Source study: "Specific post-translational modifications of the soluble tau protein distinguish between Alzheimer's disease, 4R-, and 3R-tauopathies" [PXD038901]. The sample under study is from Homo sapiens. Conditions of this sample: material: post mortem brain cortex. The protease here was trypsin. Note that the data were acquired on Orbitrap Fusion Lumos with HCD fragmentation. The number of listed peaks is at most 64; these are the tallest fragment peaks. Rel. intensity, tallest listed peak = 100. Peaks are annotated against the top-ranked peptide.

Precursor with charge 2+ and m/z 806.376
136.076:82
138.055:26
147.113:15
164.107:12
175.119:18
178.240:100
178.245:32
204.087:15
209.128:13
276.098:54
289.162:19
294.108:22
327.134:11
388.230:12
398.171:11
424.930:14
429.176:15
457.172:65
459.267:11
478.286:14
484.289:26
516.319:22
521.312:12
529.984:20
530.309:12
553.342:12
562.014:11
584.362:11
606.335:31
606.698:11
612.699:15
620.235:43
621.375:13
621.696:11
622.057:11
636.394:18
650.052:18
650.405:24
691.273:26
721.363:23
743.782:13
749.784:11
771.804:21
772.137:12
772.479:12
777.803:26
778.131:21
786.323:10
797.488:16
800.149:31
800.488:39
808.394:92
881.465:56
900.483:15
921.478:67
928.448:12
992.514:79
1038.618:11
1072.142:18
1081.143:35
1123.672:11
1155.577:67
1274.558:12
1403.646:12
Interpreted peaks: immonium Y (136.076); y1+ (175.119); b2-H2O+ (276.098); y3+ (289.162); b2+ (294.108); internal-YY (327.134); y4+ (388.230); internal-YYA (398.171); a3+ (429.176); b3+ (457.172); y5+ (459.267); y6+ (606.335); b4+ (620.235); b5+ (691.273); y7+ (721.363); y8+ (808.394); y9+ (921.478); y10+ (992.514); y11+ (1155.577)
Possible identities:
1. [Carbamyl]-SYYYAISDFAVGGR, 90%
Chemical formula: C74H102N18O23
Calculated mass: 1610.7365 Da
Explained intensity: 46%
Backbone bonds with an ion: 11 of 13
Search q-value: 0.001
Source protein: Laminin subunit gamma-1 (LAMC1, P11047)
Residues: 272-285
Measured neutral mass: 1610.737 Da
Order not fixed by the main ion series: S1-Y2